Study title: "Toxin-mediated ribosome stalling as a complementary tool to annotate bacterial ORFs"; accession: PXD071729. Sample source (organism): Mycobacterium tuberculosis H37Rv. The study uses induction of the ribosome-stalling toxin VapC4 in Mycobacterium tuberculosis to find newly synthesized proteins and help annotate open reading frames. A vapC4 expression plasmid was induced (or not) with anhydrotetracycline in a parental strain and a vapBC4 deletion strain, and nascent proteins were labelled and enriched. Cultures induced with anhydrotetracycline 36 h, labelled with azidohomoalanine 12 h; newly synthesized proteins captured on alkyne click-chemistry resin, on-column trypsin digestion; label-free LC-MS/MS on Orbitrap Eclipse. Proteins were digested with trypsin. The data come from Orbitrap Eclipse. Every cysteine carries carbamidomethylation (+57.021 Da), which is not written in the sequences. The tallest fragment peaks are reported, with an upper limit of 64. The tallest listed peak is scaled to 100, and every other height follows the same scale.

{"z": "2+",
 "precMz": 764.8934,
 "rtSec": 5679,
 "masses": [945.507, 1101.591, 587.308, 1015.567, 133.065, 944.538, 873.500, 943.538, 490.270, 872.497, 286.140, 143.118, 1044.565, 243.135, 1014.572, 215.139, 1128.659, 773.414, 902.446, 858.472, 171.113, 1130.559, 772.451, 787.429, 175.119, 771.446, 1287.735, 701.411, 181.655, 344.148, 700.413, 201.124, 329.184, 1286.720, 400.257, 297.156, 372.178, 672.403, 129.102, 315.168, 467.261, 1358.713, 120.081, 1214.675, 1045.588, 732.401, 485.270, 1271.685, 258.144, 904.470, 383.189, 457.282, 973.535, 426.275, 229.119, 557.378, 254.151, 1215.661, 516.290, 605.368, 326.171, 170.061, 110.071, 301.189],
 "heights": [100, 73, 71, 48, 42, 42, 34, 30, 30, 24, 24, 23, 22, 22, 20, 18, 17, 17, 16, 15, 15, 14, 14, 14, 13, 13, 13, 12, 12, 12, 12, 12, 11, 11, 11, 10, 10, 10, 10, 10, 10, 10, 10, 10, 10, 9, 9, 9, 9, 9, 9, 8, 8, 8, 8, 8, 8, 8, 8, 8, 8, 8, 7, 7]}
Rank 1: GIDLDLESVPLDDK
Est. probability: 90%
Lower-ranked matches: none
Modifications: none; Molecular formula: C66H109N15O26; Calculated monoisotopic mass: 1527.7668 Da; Mass error: +3.5 ppm; Intensity explained: 18%; Protein: DNA polymerase III subunit alpha (dnaE1, P9WNT7); Protein positions: 609-622; Neutral mass: 1527.772 Da; Stretches of unproven order: G1-I2, D5-L6, S8-V9, P10-K14
Assigned peaks: [(129.10, "y1-H2O"), (143.12, "a2"), (171.11, "b2"), (258.14, "a3"), (286.14, "b3"), (587.31, "y5"), (773.41, "y7"), (902.45, "y8"), (1130.56, "y10")]
Probable co-eluting peptide: VASGLGVSADDLLGVR [z=2] - y1 175.12, b4 315.17, b6 485.27, y5 557.38, y6 672.40, y7 787.43, y8 858.47, y9 945.51, y10 1044.57, y11 1101.59, y12 1214.68